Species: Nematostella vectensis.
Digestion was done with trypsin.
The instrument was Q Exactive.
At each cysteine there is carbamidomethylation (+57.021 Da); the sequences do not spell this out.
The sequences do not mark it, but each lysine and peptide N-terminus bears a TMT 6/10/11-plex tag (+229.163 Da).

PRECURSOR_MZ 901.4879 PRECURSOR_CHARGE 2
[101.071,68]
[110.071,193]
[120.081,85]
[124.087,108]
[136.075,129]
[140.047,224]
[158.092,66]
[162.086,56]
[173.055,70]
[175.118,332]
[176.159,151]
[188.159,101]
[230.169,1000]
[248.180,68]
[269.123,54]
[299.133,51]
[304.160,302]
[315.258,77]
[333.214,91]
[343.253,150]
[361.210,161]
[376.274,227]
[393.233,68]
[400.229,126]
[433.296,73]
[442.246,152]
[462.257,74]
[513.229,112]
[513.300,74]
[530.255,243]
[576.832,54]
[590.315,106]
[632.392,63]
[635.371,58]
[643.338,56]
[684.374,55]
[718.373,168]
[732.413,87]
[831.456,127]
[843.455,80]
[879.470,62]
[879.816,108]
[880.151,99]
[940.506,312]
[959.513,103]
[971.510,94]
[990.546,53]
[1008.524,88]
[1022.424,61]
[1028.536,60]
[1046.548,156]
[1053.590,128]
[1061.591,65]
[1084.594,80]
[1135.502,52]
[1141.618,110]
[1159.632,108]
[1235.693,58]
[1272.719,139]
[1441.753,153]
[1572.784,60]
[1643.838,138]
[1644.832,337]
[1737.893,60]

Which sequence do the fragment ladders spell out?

Precursor (2+) at m/z 901.4879: neutral mass 1800.961 Da.

Beginning at water plus a proton (19.018), read the y ions from the C-terminus:
y1 175.118: +156.100 = R
y2 304.160: +129.042 = E
y4 530.255: +226.095 = a mass that would fit E + P
y5 643.338: +113.083 = L/I
y7 843.455: +200.117 = a mass that would fit L/I + S, or T + V
y8 971.510: +128.055 = Q
y9 1084.594: +113.084 = L/I
y 1441.753: +357.159 = a gap of unknown composition
MH+ - last y ion: 360.22 = M with the terminal +229.16

b series (read from the N-terminus; start 1.007, a proton):
b1 361.210: +360.203 = M with the terminal +229.16
b2 462.257: +101.047 = T
b3 590.315: +128.058 = Q
b4 718.373: +128.058 = Q
b5 831.456: +113.083 = L/I
b6 959.513: +128.057 = Q
b7 1046.548: +87.035 = S
b8 1159.632: +113.084 = L/I
b9 1272.719: +113.087 = L/I

Reading, N- to C-terminus: MTQQLQSLL<gap 226.095>ER (unresolved stretches are given as masses). Each L may be isoleucine.

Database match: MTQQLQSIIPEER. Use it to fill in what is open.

PE accounts for the 226.095 gap (calc. 226.095).
The peptide's calculated mass is 1800.961 Da.

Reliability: 0.99
Identified fragments: 101.071 (imm(Q)), 158.092 (y1-NH3+), 175.118 (y1+), 230.169 (cleaved tag), 304.160 (y2+), 333.214 (a1+), 361.210 (b1+), 462.257 (b2+), 513.229 (y4-NH3+), 530.255 (y4+), 590.315 (b3+), 643.338 (y5+), 718.373 (b4+), 831.456 (b5+), 843.455 (y7+), 959.513 (b6+), 971.510 (y8+), 1028.536 (b7-H2O+), 1046.548 (b7+), 1084.594 (y9+), 1141.618 (b8-H2O+), 1159.632 (b8+), 1272.719 (b9+), 1441.753 (y12+)